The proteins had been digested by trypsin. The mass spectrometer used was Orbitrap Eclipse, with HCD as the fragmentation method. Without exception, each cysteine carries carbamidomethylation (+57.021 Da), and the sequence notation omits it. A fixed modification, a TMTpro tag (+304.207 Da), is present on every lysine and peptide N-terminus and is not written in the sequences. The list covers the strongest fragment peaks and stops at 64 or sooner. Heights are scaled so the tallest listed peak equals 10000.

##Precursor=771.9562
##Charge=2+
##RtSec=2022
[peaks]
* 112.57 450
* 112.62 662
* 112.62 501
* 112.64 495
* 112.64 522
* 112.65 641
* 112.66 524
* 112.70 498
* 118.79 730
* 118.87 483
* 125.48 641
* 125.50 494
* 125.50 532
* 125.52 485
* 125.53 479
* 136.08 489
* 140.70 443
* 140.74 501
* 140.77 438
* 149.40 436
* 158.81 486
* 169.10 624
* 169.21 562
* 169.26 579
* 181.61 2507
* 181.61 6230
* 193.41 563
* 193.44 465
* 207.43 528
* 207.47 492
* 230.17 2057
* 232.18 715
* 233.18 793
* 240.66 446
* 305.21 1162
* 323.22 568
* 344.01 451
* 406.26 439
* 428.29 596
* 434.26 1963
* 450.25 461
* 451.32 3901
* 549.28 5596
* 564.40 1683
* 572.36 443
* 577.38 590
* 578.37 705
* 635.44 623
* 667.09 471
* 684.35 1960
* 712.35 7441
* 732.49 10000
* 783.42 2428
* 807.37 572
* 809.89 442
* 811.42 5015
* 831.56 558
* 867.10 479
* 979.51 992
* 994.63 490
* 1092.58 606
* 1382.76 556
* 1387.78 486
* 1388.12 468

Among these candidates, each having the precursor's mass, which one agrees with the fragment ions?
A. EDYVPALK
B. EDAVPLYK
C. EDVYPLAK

Candidate A.

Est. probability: 99%
Labelled peaks:
mz,ion
136.08,immonium Y
169.10,internal PA
305.21,intact tag
406.26,a1
434.26,b1
451.32,y1
549.28,b2
564.40,y2
635.44,y3
684.35,a3
712.35,b3
732.49,y4
783.42,a4
811.42,b4
831.56,y5
979.51,b6
994.63,y6
1092.58,b7